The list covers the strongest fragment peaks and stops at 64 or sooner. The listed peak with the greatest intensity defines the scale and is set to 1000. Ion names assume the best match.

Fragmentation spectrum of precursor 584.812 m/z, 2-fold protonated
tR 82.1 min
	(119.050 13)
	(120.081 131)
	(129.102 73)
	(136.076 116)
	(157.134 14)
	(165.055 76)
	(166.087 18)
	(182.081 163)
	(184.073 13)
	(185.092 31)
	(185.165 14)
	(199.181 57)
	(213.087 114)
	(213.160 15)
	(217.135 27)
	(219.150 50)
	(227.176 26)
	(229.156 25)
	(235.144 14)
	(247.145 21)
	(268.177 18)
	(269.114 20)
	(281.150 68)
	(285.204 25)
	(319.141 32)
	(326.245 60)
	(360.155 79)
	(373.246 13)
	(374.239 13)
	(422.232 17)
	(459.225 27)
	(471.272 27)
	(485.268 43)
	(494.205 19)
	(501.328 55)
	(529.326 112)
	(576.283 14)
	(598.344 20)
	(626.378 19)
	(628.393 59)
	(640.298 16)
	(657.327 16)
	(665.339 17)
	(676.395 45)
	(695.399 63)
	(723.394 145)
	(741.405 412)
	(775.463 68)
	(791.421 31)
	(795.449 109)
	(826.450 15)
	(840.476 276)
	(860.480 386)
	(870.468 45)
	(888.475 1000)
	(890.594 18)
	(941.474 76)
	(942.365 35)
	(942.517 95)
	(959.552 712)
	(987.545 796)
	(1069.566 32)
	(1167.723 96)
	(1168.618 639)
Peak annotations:
182.08: y1 +Y
281.15: y2 +V
640.30: y5 +PDF
285.20: b2 +RK
529.33: b4 +PF
626.38: b5 +P
741.41: b6 +D
888.48: b7 +F
987.55: b8 +V
268.18: b2-NH3
723.39: b6-H2O
870.47: b7-H2O
485.27: b8-H2O 2+
501.33: a4
860.48: a7
959.55: a8
1168.62: precursor
185.09: PD-CO internal
213.09: PD internal
219.15: FV-CO internal
247.15: FV internal
360.16: FPD internal
459.23: PDFV internal
120.08: immonium F
136.08: immonium Y
Peptide matches:
  RKPFPDFVY, 0.99
PTMs: none
Formula: C58H81N13O13
Matched intensity: 76%
Cleavages seen: 6 of 8
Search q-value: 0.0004
Source protein: Dihydropyrimidinase-related protein 2 (DPYSL2, Q16555)
Location: 471-479
Measured neutral mass: 1167.609 Da

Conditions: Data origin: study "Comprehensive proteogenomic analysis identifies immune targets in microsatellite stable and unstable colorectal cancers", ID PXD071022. The sample was sourced from Homo sapiens. The peptides were analyzed without enzymatic digestion. Instrument of acquisition: Orbitrap Ascend.